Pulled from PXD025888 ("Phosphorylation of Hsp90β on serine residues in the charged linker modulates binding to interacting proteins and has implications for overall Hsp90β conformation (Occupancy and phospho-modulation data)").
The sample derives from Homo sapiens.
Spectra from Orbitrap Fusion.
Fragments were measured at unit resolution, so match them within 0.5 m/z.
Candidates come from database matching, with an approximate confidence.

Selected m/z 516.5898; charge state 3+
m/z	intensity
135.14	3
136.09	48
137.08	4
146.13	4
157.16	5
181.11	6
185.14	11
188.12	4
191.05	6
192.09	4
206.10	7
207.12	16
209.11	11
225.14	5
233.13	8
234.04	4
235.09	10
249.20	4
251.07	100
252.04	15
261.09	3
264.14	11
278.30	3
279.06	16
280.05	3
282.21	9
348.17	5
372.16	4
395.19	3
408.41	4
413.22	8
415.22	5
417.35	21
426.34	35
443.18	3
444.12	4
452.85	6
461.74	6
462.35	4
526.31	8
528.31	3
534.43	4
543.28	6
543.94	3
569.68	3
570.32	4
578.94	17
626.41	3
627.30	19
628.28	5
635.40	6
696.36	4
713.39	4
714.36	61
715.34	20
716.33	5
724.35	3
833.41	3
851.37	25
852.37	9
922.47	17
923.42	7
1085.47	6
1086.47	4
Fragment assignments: a2 at 251.07; y6 at 714.36; Y immonium at 136.09; y7++ at 426.34; y7 at 851.37; y6 isotope at 715.34; y5 at 627.30; y10++ at 578.94; y8 at 922.47; y3++ at 207.12; b2 at 279.06; y2-H2O at 264.14; y1 at 185.14; y7 isotope at 852.37; y2 at 282.21; y4 at 526.31; y3 at 413.22; y8 isotope at 923.42; y9 at 1085.47; y9++ at 543.28; y11++ at 635.40; y5 isotope at 628.28; y6-H2O at 696.36; y9 isotope at 1086.47; y3-H2O at 395.19; y7-H2O at 833.41; b2-H2O at 261.09
Best hit: DYIAYAHSTIMPR[Label:13C(6)15N(4)] (99%)
Modified residues: a heavy SILAC label on R13
Molecular formula: C63[13C]6H104N14[15N]4O20S
Monoisotopic mass: 1546.7478 Da
Explained intensity: 70%
From protein: DNA replication licensing factor MCM4 (MCM4, P33991)
Species: Homo sapiens
Measured neutral mass: 1546.748 Da